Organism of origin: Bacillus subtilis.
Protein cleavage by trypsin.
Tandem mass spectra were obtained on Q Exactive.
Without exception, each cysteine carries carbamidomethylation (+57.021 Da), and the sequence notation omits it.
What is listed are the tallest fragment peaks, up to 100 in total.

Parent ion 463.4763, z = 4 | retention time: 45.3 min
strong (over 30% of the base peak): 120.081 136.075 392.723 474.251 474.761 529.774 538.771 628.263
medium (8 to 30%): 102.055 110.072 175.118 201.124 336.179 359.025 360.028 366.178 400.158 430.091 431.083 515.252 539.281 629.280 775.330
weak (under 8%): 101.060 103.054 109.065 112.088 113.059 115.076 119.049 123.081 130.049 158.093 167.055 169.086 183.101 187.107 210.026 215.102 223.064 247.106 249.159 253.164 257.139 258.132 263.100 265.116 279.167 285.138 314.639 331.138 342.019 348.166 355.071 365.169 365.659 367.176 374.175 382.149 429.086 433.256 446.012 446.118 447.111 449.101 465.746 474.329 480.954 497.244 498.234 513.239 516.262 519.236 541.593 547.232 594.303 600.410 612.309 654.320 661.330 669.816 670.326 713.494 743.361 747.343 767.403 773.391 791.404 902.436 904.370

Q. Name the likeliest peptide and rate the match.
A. DIHFDFEYLRPQDR
Probability correct: 0.99

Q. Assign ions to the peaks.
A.
mz,ion
175.118,y1 +R
515.252,y4 +PQD
258.132,y4++
336.179,y5++ +R
392.723,y6++ +L
474.251,y7++ +Y
538.771,y8++ +E
612.309,y9++ +F
669.816,y10++ +D
743.361,y11++ +F
541.593,y12+++ +H
366.178,b3 +DIH
513.239,b4 +F
628.263,b5 +D
314.639,b5++
775.330,b6 +F
904.370,b7 +E
158.093,y1-NH3
497.244,y4-H2O
498.234,y4-NH3
654.320,y5-NH3
767.403,y6-NH3
465.746,y7-NH3++
529.774,y8-H2O++
348.166,b3-H2O
201.124,a2
747.343,a6
263.100,internal FD
400.158,internal HFD
102.055,E immonium
110.072,H immonium
120.081,F immonium
136.075,Y immonium

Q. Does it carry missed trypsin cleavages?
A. No site was missed.

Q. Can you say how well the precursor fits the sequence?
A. Taking 463.4760 as the calculated m/z, the error equals +0.7 ppm.

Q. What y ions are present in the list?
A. y1, y4, y5, y6, y7, y8, y9, y10, y11 and y12.